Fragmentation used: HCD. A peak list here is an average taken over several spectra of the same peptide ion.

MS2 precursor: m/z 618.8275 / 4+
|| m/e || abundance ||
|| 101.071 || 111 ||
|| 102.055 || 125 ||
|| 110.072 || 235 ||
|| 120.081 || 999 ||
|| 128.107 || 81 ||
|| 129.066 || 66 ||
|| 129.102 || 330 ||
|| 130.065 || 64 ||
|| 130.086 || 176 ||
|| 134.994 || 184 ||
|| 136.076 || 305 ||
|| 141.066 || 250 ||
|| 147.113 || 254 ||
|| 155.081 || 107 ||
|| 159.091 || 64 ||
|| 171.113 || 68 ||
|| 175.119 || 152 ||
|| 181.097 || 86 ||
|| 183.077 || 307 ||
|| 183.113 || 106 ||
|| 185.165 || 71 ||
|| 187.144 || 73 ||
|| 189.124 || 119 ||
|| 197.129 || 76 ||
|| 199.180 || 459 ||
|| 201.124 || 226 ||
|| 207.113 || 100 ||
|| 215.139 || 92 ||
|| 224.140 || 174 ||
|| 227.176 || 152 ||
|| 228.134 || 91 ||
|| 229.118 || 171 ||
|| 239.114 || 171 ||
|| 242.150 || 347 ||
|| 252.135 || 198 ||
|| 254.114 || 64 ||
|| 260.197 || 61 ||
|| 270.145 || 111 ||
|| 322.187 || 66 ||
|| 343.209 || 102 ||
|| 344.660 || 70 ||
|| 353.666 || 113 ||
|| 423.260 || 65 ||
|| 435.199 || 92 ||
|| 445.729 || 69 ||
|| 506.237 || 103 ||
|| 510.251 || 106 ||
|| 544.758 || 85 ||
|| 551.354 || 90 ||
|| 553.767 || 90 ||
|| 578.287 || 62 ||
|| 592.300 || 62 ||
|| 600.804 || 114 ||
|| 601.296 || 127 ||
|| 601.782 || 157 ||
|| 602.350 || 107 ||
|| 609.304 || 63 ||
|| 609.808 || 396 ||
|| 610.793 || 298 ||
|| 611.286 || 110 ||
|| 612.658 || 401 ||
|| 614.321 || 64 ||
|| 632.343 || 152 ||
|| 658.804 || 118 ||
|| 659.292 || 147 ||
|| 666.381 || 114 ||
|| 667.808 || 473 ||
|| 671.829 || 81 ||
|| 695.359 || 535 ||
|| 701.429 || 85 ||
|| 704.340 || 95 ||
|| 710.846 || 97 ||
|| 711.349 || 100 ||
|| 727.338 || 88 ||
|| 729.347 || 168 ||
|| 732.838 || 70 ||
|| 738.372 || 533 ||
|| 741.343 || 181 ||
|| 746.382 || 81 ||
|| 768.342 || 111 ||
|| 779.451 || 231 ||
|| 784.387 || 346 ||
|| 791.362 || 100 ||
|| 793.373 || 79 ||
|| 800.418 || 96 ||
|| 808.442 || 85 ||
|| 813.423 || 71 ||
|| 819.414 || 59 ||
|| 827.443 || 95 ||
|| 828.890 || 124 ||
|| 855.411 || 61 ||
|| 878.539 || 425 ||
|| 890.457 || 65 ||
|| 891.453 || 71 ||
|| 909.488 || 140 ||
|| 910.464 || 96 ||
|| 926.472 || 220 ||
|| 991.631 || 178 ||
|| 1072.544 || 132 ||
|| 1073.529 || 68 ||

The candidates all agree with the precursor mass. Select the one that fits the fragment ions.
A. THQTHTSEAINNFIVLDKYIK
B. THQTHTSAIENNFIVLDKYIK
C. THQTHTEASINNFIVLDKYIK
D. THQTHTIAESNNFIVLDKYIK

Choice D (THQTHTIAESNNFIVLDKYIK). b and y ions matched: 16 for A, 16 for B, 15 for C and 19 for D.

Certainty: 99%
Peak identities:
mz,ion
120.081,imm F
738.372,b19 3+
667.808,b12 2+
878.539,y7
129.102,y1-H2O
136.076,imm Y
610.793,b11 2+
147.113,y1
110.072,imm H
741.343,b13 2+
991.631,y8
130.086,y1-NH3
239.114,b2
601.782,b11-H2O 2+
659.292,b12-NH3 2+
102.055,imm E
658.804,b12-H2O 2+
666.381,y5
353.666,b6 2+
101.071,imm Q
611.286,b11 2+ isotope
510.251,b9 2+
827.443,y14 2+
551.354,y4
553.767,b10 2+
544.758,b10-H2O 2+
891.453,b8 isotope
344.660,b6-H2O 2+
732.838,b13-NH3 2+
445.729,b8 2+
890.457,b8
423.260,y3
614.321,precursor-H2O 4+
260.197,y2
819.414,b7